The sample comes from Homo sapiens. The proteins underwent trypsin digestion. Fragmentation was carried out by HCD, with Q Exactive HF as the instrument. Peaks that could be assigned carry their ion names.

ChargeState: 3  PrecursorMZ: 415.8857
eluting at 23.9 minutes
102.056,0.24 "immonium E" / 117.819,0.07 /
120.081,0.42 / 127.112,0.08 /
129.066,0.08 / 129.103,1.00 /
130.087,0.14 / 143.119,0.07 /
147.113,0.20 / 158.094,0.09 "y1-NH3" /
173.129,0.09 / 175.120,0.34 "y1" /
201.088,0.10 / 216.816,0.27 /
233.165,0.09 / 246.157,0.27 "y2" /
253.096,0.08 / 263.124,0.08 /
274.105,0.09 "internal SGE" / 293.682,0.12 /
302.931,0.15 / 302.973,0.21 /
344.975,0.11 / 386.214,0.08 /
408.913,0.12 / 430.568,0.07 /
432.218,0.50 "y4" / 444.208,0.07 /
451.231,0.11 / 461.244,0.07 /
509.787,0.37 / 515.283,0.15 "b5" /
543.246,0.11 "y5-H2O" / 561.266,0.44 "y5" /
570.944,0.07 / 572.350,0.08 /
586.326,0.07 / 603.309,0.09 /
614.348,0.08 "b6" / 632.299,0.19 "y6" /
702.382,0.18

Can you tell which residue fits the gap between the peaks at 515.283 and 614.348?
Subtraction gives 99.065, which matches the residue mass of valine (V) (99.068).

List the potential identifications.
IKSGEVAEGEAR 99%

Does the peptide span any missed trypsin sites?
Yes; the enzyme missed 1, after K2.